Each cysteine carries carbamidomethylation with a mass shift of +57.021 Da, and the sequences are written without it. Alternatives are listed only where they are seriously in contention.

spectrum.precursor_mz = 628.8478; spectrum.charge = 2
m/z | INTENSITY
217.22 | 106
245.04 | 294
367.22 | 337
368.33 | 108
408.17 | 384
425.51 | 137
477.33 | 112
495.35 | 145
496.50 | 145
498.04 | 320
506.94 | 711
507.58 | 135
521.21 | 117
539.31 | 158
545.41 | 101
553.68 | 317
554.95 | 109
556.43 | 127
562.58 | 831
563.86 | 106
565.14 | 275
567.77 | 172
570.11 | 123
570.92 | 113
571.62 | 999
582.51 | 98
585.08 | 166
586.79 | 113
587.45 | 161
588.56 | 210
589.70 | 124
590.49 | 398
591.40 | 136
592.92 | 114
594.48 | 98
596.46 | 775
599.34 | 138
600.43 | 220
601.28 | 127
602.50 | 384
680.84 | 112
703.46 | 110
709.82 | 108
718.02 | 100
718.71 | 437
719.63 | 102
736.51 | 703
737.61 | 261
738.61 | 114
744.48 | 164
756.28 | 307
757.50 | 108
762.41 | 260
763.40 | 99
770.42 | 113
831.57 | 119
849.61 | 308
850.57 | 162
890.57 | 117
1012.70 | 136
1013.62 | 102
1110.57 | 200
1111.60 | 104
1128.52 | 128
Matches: {"DEYLKLKGYK": "secure, 99%"}
Theoretical neutral mass: 1255.6812 Da
Explained intensity: 42%
Cleavages seen: 7 of 9
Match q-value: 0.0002
Protein: Probable NADH-ubiquinone oxidoreductase C3A11.07, mitochondrial (SPAC3A11.07, O14121)
Residues: 392-401
Protein's organism: Schizosaccharomyces pombe
Observed mass: 1255.681 Da
What each peak is: 245.04 = b2 | 367.22 = y3 | 368.33 = y3 M+1 | 408.17 = b3 | 425.51 = y7 2+ | 477.33 = y4-H2O | 495.35 = y4 | 506.94 = y8 2+ | 521.21 = b4 | 571.62 = y9 2+ | 736.51 = y6 | 737.61 = y6 M+1 | 744.48 = b6-H2O | 762.41 = b6 | 763.40 = b6 M+1 | 849.61 = y7 | 850.57 = y7 M+1 | 890.57 = b7 | 1012.70 = y8 | 1013.62 = y8 M+1 | 1110.57 = b9 | 1111.60 = b9 M+1

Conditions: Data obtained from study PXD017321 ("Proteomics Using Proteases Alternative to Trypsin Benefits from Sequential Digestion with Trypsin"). Sample source (organism): Schizosaccharomyces pombe OY26. Conditions of this sample: strain: oy26; material: whole cell lysate; extract: in-gel digest with AspN. enzyme=Asp-N. Mass spectrometer LTQ Orbitrap Elite, fragmentation CID. Low-resolution MS/MS; allow 0.5 m/z on fragment masses.